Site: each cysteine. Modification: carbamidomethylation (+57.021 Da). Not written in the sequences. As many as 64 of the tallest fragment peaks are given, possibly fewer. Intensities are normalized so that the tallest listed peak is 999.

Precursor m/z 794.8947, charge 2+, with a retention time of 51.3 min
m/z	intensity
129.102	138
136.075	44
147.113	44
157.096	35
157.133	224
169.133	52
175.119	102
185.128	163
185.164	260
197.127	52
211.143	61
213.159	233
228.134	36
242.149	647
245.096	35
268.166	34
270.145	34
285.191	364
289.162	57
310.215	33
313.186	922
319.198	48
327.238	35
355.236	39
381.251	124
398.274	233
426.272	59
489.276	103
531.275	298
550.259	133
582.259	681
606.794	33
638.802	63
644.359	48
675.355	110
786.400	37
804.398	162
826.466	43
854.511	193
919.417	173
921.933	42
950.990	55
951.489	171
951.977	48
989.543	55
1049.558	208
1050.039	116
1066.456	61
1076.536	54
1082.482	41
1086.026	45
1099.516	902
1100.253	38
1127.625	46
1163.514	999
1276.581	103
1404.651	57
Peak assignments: 175.12 = y1 +R; 289.16 = y2 +N; 489.28 = y4 +TV; 675.36 = y5 +W; 804.40 = y6 +E; 919.42 = y7 +D; 1066.46 = y8 +M[+15.9949]; 1163.51 = y9 +P; 582.26 = y9 2+; 1276.58 = y10 +L; 638.80 = y10 2+; 1404.65 = y12 +GA; 185.13 = b2 +AL; 242.15 = b3 +G; 313.19 = b4 +A; 426.27 = b5 +L; 1099.52 = y9-CH4SO; 550.26 = y9-CH4SO 2+; 1082.48 = b10-H2O; 157.13 = a2; 285.19 = a4; 398.27 = a5; 211.14 = internal LP; 245.10 = internal PM[+15.9949]; 355.24 = internal LGAL
Putative peptide: ALGALPM[+15.9949]DEWTVNR - confident
Formula: C69H109N19O22S
Monoisotopic mass: 1587.7715 Da
Precursor error: +2.1 ppm
Intensity explained: 70%
Backbone bonds with an ion: 11 of 13
Protein: Acetyltransferase (RAM_40950, A0A9R0P5N3)
Protein positions: 134-147
Neutral mass: 1587.775 Da
Order taken from the database: A1-L2, T11-V12

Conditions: The biological source of the sample is Amycolatopsis mediterranei S699. Sample details: material: cells. The protease used was trypsin. Data were collected on Q Exactive.